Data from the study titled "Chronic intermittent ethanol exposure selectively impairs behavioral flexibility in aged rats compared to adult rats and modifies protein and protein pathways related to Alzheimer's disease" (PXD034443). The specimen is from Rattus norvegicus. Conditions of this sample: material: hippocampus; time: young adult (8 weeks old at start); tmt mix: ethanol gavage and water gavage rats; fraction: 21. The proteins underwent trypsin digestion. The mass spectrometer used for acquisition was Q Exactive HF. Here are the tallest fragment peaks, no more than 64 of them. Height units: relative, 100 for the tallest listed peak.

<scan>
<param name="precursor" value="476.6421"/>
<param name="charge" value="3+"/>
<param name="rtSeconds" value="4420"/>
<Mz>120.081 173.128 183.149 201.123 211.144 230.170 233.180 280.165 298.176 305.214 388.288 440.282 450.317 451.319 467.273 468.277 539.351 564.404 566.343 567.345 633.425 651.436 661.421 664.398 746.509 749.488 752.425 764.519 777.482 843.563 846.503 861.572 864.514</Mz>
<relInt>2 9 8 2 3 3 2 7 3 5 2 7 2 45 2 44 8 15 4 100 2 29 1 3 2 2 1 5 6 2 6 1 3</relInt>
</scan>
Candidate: [TMTpro]-YVPLSLK[TMTpro] 99%
Molecular formula: C56[13C]14H116N10[15N]4O16
Error: -0.0 ppm
Intensity explained: 94%
Bond coverage: 6 of 6
Protein match: Cytosolic acyl coenzyme A thioester hydrolase (Acot7, Q64559)
Protein's organism: Rattus norvegicus
Neutral mass: 1426.904 Da
Explained peaks:
* 173.13 = int LS-28
* 183.15 = int PL-28
* 201.12 = int LS
* 211.14 = int PL
* 280.17 = int PLS-18
* 298.18 = int PLS
* 305.21 = cleaved tag
* 440.28 = a1
* 451.32 = y1
* 468.28 = b1
* 539.35 = a2
* 564.40 = y2
* 567.35 = b2
* 633.43 = y3-18
* 651.44 = y3
* 664.40 = b3
* 746.51 = y4-18
* 749.49 = a4
* 764.52 = y4
* 777.48 = b4
* 843.56 = y5-18
* 846.50 = b5-18
* 861.57 = y5
* 864.51 = b5